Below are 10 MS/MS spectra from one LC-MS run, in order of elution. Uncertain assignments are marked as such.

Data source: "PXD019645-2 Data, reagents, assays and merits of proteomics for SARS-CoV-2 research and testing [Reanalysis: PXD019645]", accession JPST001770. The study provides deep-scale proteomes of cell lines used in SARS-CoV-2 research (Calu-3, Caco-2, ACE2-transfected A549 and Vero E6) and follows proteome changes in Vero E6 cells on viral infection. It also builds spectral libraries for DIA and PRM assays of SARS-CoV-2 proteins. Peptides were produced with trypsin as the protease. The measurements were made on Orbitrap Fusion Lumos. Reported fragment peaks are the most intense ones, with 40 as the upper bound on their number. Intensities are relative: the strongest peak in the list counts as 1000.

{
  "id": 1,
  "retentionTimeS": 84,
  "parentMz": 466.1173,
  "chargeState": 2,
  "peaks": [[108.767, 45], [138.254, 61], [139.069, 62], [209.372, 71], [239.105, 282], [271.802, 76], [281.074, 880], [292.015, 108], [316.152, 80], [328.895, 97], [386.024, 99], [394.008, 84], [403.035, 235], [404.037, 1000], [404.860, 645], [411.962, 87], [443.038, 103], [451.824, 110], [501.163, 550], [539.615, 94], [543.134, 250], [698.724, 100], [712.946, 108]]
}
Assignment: none found
Precursor neutral mass: 930.220 Da

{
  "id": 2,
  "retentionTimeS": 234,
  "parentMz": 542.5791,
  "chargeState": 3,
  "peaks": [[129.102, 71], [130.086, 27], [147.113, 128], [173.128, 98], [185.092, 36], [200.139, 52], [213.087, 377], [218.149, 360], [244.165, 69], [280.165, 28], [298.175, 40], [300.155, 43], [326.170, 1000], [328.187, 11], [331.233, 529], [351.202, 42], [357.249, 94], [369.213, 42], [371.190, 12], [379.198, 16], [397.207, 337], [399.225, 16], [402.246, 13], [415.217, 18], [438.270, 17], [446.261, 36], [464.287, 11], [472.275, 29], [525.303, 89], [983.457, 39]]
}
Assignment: no confident match
Precursor neutral mass: 1624.715 Da

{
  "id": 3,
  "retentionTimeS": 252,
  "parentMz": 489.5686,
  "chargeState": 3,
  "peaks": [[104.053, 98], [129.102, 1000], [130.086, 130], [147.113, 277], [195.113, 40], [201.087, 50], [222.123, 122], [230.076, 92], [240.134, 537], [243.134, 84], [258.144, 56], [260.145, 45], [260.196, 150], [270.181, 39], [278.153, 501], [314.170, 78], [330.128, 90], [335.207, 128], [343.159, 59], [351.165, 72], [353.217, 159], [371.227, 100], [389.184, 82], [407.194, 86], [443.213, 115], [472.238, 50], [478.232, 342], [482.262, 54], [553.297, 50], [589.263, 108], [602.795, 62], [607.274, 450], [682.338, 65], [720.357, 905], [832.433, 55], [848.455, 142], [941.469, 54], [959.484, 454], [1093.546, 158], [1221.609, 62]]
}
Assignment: not identified
Precursor neutral mass: 1465.684 Da

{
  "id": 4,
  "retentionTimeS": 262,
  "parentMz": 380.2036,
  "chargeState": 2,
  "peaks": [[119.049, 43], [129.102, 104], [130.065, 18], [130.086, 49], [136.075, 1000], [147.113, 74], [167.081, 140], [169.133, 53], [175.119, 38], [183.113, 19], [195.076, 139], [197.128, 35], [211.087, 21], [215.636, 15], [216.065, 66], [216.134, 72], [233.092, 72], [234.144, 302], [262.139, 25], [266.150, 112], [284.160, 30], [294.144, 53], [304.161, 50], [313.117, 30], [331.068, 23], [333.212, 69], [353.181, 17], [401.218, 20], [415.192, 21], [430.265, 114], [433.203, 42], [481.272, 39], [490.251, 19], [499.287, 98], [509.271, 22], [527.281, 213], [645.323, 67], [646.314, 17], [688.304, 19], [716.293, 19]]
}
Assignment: no reliable match
Precursor neutral mass: 758.393 Da

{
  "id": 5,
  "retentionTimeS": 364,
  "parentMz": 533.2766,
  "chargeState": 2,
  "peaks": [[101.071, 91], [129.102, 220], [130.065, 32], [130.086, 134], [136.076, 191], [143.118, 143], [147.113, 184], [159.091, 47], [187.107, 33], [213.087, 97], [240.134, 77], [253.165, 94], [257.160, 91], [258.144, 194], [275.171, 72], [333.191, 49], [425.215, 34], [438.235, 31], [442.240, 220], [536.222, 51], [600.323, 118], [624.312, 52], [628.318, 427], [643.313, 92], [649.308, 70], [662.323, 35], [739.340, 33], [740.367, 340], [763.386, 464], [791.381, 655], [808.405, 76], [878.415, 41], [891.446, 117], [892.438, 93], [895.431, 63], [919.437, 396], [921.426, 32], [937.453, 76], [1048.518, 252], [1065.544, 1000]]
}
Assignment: no confident match
Precursor neutral mass: 1064.539 Da

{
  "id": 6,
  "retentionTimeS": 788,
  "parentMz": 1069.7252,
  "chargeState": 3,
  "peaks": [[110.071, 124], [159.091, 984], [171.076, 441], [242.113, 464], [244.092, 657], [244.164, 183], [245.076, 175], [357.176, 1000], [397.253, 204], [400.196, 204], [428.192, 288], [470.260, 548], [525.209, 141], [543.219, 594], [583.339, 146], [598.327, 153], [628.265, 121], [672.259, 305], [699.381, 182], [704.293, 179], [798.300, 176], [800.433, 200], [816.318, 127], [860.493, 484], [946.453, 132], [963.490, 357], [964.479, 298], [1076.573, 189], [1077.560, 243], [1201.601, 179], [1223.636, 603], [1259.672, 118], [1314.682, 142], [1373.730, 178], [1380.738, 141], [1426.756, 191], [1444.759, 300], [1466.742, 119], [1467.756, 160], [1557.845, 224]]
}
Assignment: unidentified
Precursor neutral mass: 3206.154 Da

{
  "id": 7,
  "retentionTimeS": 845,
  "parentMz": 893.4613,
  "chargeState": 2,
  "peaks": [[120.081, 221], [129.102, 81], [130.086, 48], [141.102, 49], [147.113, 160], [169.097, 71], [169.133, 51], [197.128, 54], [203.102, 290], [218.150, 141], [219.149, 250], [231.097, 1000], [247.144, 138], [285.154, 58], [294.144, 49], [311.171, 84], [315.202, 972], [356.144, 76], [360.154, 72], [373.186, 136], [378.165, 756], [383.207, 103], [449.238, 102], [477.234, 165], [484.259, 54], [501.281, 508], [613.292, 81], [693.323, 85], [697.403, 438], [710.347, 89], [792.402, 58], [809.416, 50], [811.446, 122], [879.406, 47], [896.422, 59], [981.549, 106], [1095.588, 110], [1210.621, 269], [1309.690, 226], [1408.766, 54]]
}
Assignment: none found
Precursor neutral mass: 1784.908 Da

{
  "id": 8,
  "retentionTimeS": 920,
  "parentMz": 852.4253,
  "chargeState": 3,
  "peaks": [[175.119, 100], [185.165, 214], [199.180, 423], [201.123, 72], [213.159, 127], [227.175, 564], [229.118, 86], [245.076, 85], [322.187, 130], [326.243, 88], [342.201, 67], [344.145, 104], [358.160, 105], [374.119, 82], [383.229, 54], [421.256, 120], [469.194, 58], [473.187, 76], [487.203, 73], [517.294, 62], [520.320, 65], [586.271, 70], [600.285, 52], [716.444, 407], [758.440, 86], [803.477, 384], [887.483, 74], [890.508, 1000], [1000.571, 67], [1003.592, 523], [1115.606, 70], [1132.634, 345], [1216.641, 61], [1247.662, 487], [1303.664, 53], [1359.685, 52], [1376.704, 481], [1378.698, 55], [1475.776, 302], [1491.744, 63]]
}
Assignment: no confident match
Precursor neutral mass: 2554.254 Da

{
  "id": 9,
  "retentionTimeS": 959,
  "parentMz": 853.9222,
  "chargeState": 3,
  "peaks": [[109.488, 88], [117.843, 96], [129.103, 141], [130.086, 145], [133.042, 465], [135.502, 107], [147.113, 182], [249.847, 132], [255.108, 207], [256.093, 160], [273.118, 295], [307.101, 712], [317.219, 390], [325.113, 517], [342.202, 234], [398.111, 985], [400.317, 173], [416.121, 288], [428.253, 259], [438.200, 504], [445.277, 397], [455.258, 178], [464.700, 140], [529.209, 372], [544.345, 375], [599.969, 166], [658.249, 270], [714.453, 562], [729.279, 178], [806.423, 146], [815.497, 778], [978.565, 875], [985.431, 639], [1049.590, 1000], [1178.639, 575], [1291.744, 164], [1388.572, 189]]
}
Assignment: no confident match
Precursor neutral mass: 2558.745 Da

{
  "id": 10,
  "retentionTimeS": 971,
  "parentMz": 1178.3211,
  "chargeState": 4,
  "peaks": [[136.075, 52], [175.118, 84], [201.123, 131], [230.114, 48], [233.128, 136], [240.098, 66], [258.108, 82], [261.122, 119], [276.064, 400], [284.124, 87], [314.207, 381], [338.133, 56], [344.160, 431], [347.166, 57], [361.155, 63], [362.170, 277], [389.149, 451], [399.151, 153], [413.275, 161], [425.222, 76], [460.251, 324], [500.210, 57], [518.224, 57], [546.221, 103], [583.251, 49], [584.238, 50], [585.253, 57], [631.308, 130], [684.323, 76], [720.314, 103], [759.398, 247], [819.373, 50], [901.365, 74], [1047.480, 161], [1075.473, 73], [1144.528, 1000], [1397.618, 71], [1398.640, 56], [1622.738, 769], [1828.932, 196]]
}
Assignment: none found
Precursor neutral mass: 4709.255 Da